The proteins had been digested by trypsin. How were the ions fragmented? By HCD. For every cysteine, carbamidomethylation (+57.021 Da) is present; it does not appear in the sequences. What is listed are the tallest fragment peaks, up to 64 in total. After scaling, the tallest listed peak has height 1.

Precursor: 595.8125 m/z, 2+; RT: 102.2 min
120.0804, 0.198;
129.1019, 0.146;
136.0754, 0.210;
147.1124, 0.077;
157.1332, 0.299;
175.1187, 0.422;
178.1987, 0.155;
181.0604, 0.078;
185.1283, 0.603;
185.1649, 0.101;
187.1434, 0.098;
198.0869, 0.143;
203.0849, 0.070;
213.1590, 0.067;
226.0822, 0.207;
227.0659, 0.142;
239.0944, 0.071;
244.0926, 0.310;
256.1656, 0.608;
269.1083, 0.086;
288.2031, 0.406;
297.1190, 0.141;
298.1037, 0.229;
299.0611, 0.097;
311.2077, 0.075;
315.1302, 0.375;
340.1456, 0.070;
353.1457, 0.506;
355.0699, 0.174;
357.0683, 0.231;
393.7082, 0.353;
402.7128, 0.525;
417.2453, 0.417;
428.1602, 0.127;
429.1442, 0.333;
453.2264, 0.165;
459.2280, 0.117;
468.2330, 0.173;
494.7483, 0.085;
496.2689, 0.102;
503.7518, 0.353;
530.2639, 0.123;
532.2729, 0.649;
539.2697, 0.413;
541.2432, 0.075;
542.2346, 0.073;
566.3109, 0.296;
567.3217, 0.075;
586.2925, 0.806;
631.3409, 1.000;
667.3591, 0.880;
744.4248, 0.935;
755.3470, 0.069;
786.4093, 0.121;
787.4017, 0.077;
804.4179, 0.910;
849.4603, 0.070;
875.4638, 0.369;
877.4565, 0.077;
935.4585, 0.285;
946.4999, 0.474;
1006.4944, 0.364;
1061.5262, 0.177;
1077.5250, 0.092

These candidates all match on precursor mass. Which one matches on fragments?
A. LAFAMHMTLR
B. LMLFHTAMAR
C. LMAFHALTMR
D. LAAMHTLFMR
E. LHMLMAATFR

Answer: D
Per candidate, the matched b and y ions number 7 for A, 4 for B, 5 for C, 14 for D and 3 for E.

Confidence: 0.99
Peak identities: 120.0804 = imm. F, 157.1332 = a2, 175.1187 = y1, 185.1283 = b2, 203.0849 = int. AM, 256.1656 = b3, 269.1083 = int. MH, 340.1456 = int. AMH, 393.7082 = y6-H2O++, 402.7128 = y6++, 453.2264 = y3, 459.2280 = y7-H2O++, 468.2330 = y7++, 494.7483 = y8-H2O++, 503.7518 = y8++, 530.2639 = y9-H2O++, 539.2697 = y9++, 566.3109 = y4, 667.3591 = y5, 786.4093 = y6-H2O, 804.4179 = y6, 935.4585 = y7, 1006.4944 = y8, 1077.5250 = y9
Likely co-fragmented peptide: QDAMLVDELR/2 at m/z 595.30, with 244.0926 = b2, 288.2031 = y2, 315.1302 = b3, 417.2453 = y3, 532.2729 = y4, 631.3409 = y5, 744.4248 = y6, 875.4638 = y7, 946.4999 = y8, 1061.5262 = y9